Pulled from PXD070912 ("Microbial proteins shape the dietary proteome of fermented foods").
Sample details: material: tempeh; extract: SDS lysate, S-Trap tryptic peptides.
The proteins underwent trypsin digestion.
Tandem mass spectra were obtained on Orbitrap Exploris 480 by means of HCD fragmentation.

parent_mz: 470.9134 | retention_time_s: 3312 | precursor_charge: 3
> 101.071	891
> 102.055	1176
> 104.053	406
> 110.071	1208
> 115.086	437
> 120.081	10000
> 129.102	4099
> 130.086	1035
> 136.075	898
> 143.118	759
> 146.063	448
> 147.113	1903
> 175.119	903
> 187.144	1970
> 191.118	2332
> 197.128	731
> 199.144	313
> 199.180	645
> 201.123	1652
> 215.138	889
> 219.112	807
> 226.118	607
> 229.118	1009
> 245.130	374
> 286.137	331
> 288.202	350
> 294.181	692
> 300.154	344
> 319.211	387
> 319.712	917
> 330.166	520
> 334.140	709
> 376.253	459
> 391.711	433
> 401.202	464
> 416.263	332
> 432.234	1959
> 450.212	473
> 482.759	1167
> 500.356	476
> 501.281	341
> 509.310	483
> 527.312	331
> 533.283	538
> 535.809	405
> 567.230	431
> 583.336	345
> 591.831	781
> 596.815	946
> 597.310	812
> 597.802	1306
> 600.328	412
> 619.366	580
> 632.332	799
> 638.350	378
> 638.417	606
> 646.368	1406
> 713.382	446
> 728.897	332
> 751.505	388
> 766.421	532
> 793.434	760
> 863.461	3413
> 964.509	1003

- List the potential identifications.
  FADITPQEFSKK (firm)

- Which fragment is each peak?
  101.071 is immonium Q; 102.055 is immonium E; 120.081 is immonium F; 129.102 is y1-H2O; 130.086 is y1-NH3; 147.113 is y1; 187.144 is internal IT-CO; 191.118 is a2; 197.128 is internal IT-H2O; 201.123 is internal DI-CO; 215.138 is internal IT; 219.112 is b2; 226.118 is internal PQ; 229.118 is internal DI; 300.154 is internal ADI; 330.166 is internal DIT; 334.140 is b3; 401.202 is internal ADIT; 432.234 is y7^2+; 482.759 is y8^2+; 509.310 is y4; 596.815 is y10^2+; 632.332 is y11^2+; 638.350 is y5; 863.461 is y7; 964.509 is y8

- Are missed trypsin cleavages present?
  The missed-cleavage count is 1, with no cut after K11.